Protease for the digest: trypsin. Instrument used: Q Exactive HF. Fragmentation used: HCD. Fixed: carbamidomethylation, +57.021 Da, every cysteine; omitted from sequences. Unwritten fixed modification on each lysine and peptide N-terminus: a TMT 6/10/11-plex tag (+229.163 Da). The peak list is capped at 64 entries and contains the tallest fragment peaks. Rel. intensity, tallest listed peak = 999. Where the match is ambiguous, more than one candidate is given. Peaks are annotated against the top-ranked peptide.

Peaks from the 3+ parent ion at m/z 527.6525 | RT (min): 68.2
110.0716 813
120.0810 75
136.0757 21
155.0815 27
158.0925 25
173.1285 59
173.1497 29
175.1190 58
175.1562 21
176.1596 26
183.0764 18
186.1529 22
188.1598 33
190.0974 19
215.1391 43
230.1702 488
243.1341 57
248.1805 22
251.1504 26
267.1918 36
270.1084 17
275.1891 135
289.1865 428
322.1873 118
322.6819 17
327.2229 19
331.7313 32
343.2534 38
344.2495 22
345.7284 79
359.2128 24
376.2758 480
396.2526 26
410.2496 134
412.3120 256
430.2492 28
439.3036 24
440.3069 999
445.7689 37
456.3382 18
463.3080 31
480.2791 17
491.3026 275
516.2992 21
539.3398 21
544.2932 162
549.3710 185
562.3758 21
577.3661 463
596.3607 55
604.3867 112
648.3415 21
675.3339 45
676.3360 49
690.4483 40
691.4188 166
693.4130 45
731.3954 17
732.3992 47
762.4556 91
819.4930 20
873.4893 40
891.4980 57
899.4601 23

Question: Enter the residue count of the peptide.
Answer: 10 residues long.

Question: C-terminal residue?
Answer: Lysine (K).

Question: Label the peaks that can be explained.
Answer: {"376.2758": "y1+", "491.3026": "y2+", "604.3867": "y3+", "691.4188": "y4+", "762.4556": "y5+", "891.4980": "y6+", "327.2229": "b1+", "440.3069": "b2+", "577.3661": "b3+", "289.1865": "b3++", "690.4483": "b4+", "345.7284": "b4++", "819.4930": "b5+", "410.2496": "b5++", "445.7689": "b6++", "873.4893": "y6-H2O+", "480.2791": "b7-H2O++", "412.3120": "a2+", "549.3710": "a3+", "215.1391": "int(LE-CO)", "243.1341": "int(LE)", "251.1504": "int(LH)", "110.0716": "H immonium", "230.1702": "cleaved tag"}

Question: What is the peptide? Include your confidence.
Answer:
1. PLHLEASLDK (confidence 99%)

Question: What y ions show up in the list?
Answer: y1, y2, y3, y4, y5 and y6.

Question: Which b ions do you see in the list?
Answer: b1, b2, b3, b4, b5 and b6.